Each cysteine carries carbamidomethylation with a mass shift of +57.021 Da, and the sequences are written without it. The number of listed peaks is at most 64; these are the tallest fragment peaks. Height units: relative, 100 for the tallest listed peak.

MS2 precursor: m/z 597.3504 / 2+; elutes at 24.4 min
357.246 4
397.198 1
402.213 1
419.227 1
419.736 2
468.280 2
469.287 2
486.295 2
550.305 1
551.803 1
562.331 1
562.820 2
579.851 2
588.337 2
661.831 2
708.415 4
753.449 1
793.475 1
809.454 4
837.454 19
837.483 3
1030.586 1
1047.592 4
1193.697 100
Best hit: NGLRPAVEPLK
Estimated confidence: good
Mods: none
Chemical formula: C53H92N16O15
Calculated monoisotopic mass: 1192.6928 Da
Mass error: -5.5 ppm
Intensity explained: 85%
Cleavages seen: 4 of 10
From protein: Outer membrane protein assembly factor BamD (bamD, Q9A6U9)
Position in protein: 257-267
Observed mass: 1192.686 Da
Specificity: one end was not made by the enzyme
Residues whose order the peaks leave open: N1-R4, P5-V7, P9-L10
Explained peaks: [(357.25, "y3"), (486.30, "y4"), (753.45, "y7"), (708.42, "b7"), (837.45, "b8"), (419.23, "b8++"), (1047.59, "b10"), (468.28, "y4-H2O"), (588.34, "prec-H2O++"), (1193.70, "prec")]

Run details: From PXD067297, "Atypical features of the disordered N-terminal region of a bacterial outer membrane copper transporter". organism=Caulobacter vibrioides NA1000. Sample conditions: strain: NA1000; medium: PYE. Protein cleavage by trypsin. The data come from timsTOF Pro.